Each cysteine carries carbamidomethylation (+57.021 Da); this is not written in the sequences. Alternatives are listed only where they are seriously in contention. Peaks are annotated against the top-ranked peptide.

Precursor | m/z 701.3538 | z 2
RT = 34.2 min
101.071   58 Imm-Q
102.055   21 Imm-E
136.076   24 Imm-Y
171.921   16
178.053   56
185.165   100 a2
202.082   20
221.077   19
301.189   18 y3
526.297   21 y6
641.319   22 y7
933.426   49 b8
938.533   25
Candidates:
- VIQQYEDGPAGPK 0.90
Precursor error: -0.4 ppm | Backbone bonds with an ion: 4 of 12 | Measured neutral mass: 1400.693 Da | Residues the ladder does not order: V1-E6, P9-A10, G11-K13

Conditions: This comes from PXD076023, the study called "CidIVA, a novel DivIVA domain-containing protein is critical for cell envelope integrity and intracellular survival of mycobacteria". Experimental condition: organism: Mycobacterium smegmatis; material: cell lysate immunoprecipitate; treatment: anti-FLAG pull-down; time: 12 h growth. The proteins had been digested by trypsin. MS instrument: orbitrap | fragmentation: HCD.